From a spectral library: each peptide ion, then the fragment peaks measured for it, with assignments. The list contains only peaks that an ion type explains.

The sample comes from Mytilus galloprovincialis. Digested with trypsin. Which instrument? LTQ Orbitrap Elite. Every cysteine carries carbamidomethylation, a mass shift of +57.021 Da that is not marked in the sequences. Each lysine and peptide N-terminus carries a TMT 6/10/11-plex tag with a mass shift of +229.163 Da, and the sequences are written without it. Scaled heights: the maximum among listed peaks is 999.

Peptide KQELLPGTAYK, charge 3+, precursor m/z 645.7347
[
230.170, 524 = intact tag
376.276, 291 = y1
539.339, 305 = y2
610.377, 178 = y3
711.425, 127 = y4
768.447, 368 = y5
844.526, 217 = b3
865.500, 999 = y6
929.620, 115 = a4
957.615, 337 = b4
1042.707, 171 = a5
1070.696, 111 = b5
]
Reliability: 0.99

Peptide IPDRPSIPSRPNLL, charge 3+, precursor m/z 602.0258
[
132.102, 37 = y1
230.170, 999 = intact tag
315.259, 313 = a1
325.188, 42 = internal-PNL
341.193, 64 = internal-RPS
343.254, 541 = b1
369.190, 58 = internal-PDR
456.282, 64 = y4
504.808, 34 = b7²⁺
552.291, 59 = internal-PSRPN
555.336, 261 = b3
595.361, 37 = y5-NH3
638.365, 66 = internal-PSIPSR
666.356, 40 = internal-PDRPSI
694.409, 282 = b4-NH3
699.413, 106 = y6
731.414, 55 = y13²⁺
771.937, 37 = b12-NH3²⁺
778.453, 41 = y7-H2O
779.443, 55 = y7-NH3
796.467, 910 = y7
878.494, 149 = b6-NH3
909.548, 146 = y8
996.587, 171 = y9
1093.637, 720 = y10
1444.785, 86 = y13-NH3
]
Reliability: 0.99

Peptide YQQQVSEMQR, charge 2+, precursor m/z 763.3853
[
101.070, 125 = immonium Q
175.119, 363 = y1
230.170, 999 = intact tag
286.152, 117 = y2-NH3
303.178, 125 = y2
365.238, 202 = a1
385.181, 55 = internal-QQQ
393.233, 284 = b1
417.191, 97 = y3-NH3
434.218, 236 = y3
521.292, 566 = b2
621.357, 71 = a3
649.349, 547 = b3
650.292, 129 = y5
749.357, 129 = y6
749.417, 151 = a4
777.408, 606 = b4
860.394, 81 = y7-NH3
876.480, 327 = b5
877.416, 140 = y7
963.514, 85 = b6
988.457, 89 = y8-NH3
1005.475, 281 = y8
1064.556, 113 = a7
1074.538, 102 = b7-H2O
1092.548, 394 = b7
1115.526, 108 = y9-H2O
1133.537, 528 = y9
]
Reliability: 0.99

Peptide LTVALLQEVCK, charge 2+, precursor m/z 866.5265
[
230.170, 999 = intact tag
272.159, 52 = internal-TVA
315.258, 239 = a1
343.254, 456 = b1
376.275, 154 = y1
385.244, 52 = internal-TVAL
444.301, 428 = b2
515.374, 133 = a3
536.306, 412 = y2
543.369, 407 = b3
614.407, 751 = b4
635.375, 136 = y3
699.498, 93 = a5
727.490, 436 = b5
764.418, 312 = y4
840.574, 291 = b6
875.444, 182 = y5-NH3
892.475, 281 = y5
968.629, 164 = b7
1005.563, 233 = y6
1097.669, 168 = b8
1118.640, 354 = y7
1189.669, 348 = y8
1389.786, 210 = y10
]
Reliability: 0.99